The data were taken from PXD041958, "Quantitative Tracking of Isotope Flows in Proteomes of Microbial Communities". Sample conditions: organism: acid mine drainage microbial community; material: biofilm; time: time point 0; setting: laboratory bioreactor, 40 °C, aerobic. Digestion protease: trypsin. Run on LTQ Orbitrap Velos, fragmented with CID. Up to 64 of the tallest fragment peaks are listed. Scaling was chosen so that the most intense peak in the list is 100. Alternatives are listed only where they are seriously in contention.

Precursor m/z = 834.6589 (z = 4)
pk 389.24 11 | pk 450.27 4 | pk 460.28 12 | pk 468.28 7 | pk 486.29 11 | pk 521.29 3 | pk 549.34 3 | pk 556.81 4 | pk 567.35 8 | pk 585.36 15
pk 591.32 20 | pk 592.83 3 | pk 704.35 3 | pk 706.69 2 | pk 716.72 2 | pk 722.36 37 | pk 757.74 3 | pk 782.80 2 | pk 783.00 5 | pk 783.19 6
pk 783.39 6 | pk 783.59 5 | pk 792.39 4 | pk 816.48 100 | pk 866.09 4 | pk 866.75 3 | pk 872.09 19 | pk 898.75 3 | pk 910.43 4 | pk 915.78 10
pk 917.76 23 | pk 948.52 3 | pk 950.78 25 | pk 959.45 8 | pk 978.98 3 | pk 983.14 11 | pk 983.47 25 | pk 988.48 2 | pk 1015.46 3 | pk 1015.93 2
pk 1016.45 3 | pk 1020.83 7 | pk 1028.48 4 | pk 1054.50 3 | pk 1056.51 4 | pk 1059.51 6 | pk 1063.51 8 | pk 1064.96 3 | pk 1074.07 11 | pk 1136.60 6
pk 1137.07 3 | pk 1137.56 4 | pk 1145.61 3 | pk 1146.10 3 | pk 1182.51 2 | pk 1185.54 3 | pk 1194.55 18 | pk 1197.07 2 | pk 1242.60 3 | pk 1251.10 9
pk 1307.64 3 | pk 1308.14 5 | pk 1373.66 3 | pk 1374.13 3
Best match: GLTTLVGDEGGFAPSLASHDEAFDLLMMAIEK (prob. 90%)
Calculated mass: 3334.6101 Da
Explained intensity: 44%
Cleavages seen: 13 of 31
Order not shown by the fragments: G1-T4, D8-G10, G11-A13, P14-A22, F23-D24, I30-K32
Peak labels:
pk 389.24 11 y_3 | pk 450.27 4 ? | pk 460.28 12 y_4 | pk 468.28 7 b_5-H2O | pk 486.29 11 b_5 | pk 521.29 3 ? | pk 549.34 3 ? | pk 556.81 4 ? | pk 567.35 8 b_6-H2O | pk 585.36 15 b_6
pk 591.32 20 y_5 | pk 592.83 3 ? | pk 704.35 3 y_6-H2O | pk 706.69 2 y_19³⁺ | pk 716.72 2 ? | pk 722.36 37 y_6 | pk 757.74 3 ? | pk 782.80 2 ? | pk 783.00 5 ? | pk 783.19 6 ?
pk 783.39 6 ? | pk 783.59 5 ? | pk 792.39 4 ? | pk 816.48 100 ? | pk 866.09 4 ? | pk 866.75 3 ? | pk 872.09 19 ? | pk 898.75 3 y_25³⁺ | pk 910.43 4 ? | pk 915.78 10 ?
pk 917.76 23 y_26³⁺ | pk 948.52 3 y_8 | pk 950.78 25 y_27³⁺ | pk 959.45 8 ? | pk 978.98 3 ? | pk 983.14 11 ? | pk 983.47 25 ? | pk 988.48 2 y_28³⁺ | pk 1015.46 3 ? | pk 1015.93 2 ?
pk 1016.45 3 ? | pk 1020.83 7 ? | pk 1028.48 4 ? | pk 1054.50 3 b_22-H2O²⁺ | pk 1056.51 4 ? | pk 1059.51 6 y_19²⁺ | pk 1063.51 8 b_22²⁺ | pk 1064.96 3 ? | pk 1074.07 11 ? | pk 1136.60 6 ?
pk 1137.07 3 ? | pk 1137.56 4 ? | pk 1145.61 3 ? | pk 1146.10 3 ? | pk 1182.51 2 ? | pk 1185.54 3 ? | pk 1194.55 18 b_24²⁺ | pk 1197.07 2 y_22²⁺ | pk 1242.60 3 ? | pk 1251.10 9 b_25²⁺
pk 1307.64 3 b_26²⁺ | pk 1308.14 5 b_26²⁺ 13C | pk 1373.66 3 ? | pk 1374.13 3 ?